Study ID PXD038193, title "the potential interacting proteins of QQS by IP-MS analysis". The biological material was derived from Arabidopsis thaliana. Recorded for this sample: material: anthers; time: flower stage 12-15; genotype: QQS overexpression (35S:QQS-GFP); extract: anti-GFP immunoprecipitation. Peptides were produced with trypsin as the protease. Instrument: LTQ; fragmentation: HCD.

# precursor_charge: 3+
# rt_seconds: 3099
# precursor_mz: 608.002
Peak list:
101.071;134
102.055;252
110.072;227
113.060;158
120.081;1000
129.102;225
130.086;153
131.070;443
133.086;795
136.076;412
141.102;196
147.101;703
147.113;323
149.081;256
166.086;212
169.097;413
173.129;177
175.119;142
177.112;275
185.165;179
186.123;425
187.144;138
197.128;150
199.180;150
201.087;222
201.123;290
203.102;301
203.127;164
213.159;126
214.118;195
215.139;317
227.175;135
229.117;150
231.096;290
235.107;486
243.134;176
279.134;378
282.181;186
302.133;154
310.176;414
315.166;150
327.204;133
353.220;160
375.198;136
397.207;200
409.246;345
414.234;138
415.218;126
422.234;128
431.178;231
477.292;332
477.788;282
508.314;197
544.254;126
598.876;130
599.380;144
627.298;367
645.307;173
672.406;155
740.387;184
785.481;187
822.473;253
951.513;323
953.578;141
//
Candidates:
* TEAEITLLESNIVVYK (99%)
Explained intensity: 32% | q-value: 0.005
Peaks accounted for: 102.055 (immonium E), 129.102 (y1-H2O), 130.086 (y1-NH3), 136.076 (immonium Y), 147.113 (y1), 203.102 (a2), 231.096 (b2), 302.133 (b3), 310.176 (y2), 315.166 (internal-SNI), 327.204 (internal-NIV), 409.246 (y3), 414.234 (internal-SNIV), 415.218 (internal-AEIT), 431.178 (b4), 508.314 (y4), 544.254 (b5), 627.298 (b6-H2O), 645.307 (b6), 740.387 (b7-H2O), 822.473 (y7), 951.513 (y8)